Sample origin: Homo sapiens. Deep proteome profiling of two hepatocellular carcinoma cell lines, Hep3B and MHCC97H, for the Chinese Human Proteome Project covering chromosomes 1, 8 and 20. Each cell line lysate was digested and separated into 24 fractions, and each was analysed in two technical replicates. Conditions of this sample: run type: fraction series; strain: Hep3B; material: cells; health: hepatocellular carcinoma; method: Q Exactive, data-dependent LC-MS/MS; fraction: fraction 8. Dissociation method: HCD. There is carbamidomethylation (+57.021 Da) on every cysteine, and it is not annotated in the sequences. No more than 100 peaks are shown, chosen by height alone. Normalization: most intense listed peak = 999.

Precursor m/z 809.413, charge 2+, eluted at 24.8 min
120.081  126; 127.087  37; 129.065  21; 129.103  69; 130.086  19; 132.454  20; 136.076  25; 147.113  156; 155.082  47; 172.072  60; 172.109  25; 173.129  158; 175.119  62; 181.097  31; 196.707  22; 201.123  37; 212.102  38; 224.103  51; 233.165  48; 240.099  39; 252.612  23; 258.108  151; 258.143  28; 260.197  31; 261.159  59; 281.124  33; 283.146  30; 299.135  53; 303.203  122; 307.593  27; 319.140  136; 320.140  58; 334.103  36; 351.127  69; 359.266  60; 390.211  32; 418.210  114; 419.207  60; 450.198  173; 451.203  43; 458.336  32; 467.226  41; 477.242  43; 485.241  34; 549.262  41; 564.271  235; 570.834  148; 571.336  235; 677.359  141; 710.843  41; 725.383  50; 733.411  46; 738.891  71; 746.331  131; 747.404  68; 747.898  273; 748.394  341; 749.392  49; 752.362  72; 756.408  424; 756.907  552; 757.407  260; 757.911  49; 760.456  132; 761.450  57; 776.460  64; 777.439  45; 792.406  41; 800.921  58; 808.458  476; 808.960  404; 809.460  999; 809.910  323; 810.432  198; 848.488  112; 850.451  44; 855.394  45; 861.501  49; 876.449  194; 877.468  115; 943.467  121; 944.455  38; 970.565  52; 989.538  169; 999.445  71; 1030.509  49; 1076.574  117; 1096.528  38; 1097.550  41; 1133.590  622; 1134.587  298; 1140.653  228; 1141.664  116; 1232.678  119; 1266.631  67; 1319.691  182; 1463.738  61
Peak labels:
mz,ion
127.09,a2
155.08,b2
175.12,y1
212.10,b3
258.14,internal GSL
281.12,b4-18
299.14,b4
390.21,y3
467.23,b6-18
477.24,y4
485.24,b6
564.27,y5
677.36,y6
748.39,y7
749.39,y7 iso1
876.45,y8
989.54,y9
1076.57,y10
1133.59,y11
1134.59,y11 iso1
1232.68,y12
1319.69,y13
1463.74,y15
Proposed sequence: GPGSSVGSLQALSSSQR
P(correct): 0.99
Modifications: none; Chemical formula: C65H112N22O26; Monoisotopic mass: 1616.8118 Da; Share of listed intensity explained: 26%; Taxon: Homo sapiens; Precursor neutral mass: 1616.811 Da; Residues whose order the peaks leave open: G1-P2, S15-Q16